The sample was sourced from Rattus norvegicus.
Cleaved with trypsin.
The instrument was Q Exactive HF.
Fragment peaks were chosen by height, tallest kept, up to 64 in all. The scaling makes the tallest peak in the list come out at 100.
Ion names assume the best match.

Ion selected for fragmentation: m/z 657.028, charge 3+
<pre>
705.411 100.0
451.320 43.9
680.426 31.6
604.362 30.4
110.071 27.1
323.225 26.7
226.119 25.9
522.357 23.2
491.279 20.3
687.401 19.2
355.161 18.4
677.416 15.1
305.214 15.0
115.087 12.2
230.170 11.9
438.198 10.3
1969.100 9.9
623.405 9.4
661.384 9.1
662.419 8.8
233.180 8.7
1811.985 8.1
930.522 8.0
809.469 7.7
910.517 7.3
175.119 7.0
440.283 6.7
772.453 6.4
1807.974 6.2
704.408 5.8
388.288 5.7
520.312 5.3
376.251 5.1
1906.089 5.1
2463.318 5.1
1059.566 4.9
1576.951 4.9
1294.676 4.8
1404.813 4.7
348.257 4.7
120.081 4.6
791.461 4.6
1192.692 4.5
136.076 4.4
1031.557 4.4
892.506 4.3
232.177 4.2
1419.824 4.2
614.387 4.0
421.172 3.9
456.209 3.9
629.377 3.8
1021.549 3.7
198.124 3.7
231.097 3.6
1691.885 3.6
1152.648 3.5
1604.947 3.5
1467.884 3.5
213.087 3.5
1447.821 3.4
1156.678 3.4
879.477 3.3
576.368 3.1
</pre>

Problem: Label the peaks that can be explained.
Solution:
m/z 198.124: PQ-CO internal
m/z 213.087: ET-H2O internal
m/z 226.119: PQ internal
m/z 231.097: ET internal
m/z 305.214: intact tag
m/z 348.257: a1
m/z 355.161: PQE internal
m/z 376.251: b1
m/z 451.320: y1
m/z 456.209: TPQE internal
m/z 491.279: b2
m/z 522.357: y2
m/z 576.368: a3
m/z 604.362: b3
m/z 623.405: y3
m/z 662.419: y4-H2O
m/z 677.416: a4
m/z 680.426: y4
m/z 687.401: b4-H2O
m/z 705.411: b4
m/z 791.461: y5-H2O
m/z 809.469: y5
m/z 892.506: y6-H2O
m/z 910.517: y6
m/z 930.522: b6
m/z 1021.549: y7-H2O
m/z 1059.566: b7

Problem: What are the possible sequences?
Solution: [+304.2071]-ADLTPQETQ[+0.9840]GTAK[+304.2071]
Conf.: very high
Could also be: none

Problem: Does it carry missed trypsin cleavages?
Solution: None were missed.

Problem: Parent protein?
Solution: Breast carcinoma-amplified sequence 1 homolog (Bcas1, Q3ZB98), residues 326 to 338.